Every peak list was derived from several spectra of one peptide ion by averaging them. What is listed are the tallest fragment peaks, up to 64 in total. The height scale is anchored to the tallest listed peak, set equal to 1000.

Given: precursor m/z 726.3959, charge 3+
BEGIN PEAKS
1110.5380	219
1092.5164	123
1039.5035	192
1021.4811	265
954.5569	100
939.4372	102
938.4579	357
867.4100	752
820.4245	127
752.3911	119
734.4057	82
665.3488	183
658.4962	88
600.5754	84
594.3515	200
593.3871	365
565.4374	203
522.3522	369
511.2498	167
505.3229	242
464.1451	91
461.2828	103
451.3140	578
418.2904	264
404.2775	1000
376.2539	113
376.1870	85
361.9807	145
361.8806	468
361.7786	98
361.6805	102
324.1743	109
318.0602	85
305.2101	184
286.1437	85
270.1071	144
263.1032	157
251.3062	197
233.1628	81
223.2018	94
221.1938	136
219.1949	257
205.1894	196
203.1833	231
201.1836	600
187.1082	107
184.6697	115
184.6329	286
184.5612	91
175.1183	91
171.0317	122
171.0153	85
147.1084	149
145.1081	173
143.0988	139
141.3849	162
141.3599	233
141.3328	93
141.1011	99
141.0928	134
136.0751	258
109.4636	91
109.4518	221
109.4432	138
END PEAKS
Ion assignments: 451.31 -> y1 +K[iTRAQ8plex], 522.35 -> y2 +A, 593.39 -> y3 +A, 954.56 -> y6 +FDV, 404.28 -> b1 +[iTRAQ8plex]-V, 505.32 -> b2 +T, 665.35 -> b3 +C[Carbamidomethyl], 752.39 -> b4 +S, 867.41 -> b5 +D, 938.46 -> b6 +A, 1039.50 -> b7 +T, 1110.54 -> b8 +A, 1021.48 -> b7-H2O, 1092.52 -> b8-H2O, 376.19 -> int(IFD), 464.15 -> int(TC[Carbamidomethyl]SD), 305.21 -> cleaved tag
Interpretation: [iTRAQ8plex]-VTC[Carbamidomethyl]SDATAIFDVAAK[iTRAQ8plex] (high)
Elemental formula: C81[13C]14H157N23[15N]2O30S
Theoretical neutral mass: 2176.1659 Da
Protein: Glycine dehydrogenase (decarboxylating) 2, mitochondrial (GLDP2, O80988)
Protein's organism: Arabidopsis thaliana

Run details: Sample: Arabidopsis thaliana. Tandem mass spectra were obtained by HCD.